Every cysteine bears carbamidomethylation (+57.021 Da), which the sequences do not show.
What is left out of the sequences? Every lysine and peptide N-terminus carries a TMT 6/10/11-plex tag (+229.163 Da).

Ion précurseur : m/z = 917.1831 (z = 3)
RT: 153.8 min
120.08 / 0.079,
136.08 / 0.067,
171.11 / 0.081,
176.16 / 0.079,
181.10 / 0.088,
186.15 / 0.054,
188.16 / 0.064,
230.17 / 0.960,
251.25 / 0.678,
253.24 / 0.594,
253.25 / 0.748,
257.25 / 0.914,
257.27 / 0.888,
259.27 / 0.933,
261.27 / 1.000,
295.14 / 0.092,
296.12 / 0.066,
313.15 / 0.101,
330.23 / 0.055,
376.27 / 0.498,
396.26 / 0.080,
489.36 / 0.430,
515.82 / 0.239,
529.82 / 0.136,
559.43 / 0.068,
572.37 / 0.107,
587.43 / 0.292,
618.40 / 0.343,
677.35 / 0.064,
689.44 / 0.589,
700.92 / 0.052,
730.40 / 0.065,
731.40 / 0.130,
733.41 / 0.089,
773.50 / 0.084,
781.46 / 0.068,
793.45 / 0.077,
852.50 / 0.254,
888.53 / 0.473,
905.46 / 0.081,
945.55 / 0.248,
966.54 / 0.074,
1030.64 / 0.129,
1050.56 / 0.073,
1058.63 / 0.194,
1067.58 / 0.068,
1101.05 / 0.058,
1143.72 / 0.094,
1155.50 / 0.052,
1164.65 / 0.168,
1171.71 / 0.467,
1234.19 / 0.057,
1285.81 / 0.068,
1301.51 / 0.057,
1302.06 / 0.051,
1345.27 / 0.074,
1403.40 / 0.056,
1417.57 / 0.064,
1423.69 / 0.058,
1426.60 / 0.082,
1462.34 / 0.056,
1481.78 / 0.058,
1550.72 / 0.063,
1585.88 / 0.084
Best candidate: KWN[Deamidated]GLLIEGDPTNYAELK
Estimated probability: 99%
Other possibilities: -
Chemical formula: C118[13C]12H204N25[15N]3O36
Calculated monoisotopic mass: 2748.5307 Da
Precursor error: -1.2 ppm
Source protein: Methyltransferase FkbM domain-containing protein (MGAL_10B033827, A0A8B6GUC3)
Taxon: Mytilus galloprovincialis
Precursor neutral mass: 2748.527 Da
Residues the ladder does not order: I7-D10
Assignments: 376.27 (y1) | 489.36 (y2) | 618.40 (y3) | 689.44 (y4) | 852.50 (y5) | 966.54 (y6) | 1067.58 (y7) | 1164.65 (y8) | 587.43 (b1) | 773.50 (b2) | 888.53 (b3) | 945.55 (b4) | 1058.63 (b5) | 529.82 (b5(2+)) | 1171.71 (b6) | 1585.88 (b10) | 793.45 (b10(2+)) | 1050.56 (y7-17) | 559.43 (a1) | 1030.64 (a5) | 295.14 (PTN-18 internal) | 313.15 (PTN internal) | 136.08 (Imm-Y) | 230.17 (cleaved tag)

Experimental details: The biological source of the sample is Mytilus galloprovincialis. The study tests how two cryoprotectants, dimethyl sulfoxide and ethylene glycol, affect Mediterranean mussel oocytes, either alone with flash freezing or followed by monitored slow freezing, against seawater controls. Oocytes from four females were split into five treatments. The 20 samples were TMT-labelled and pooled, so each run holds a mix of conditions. Sample conditions: material: oocytes; multiplexed conditions: seawater control, DMSO 1.5 M, ethylene glycol 1.5 M, each cryoprotectant with flash freezing or monitored slow freezing; fraction: 5. The digest was prepared with trypsin. Measurements were performed with LTQ Orbitrap Elite as the instrument.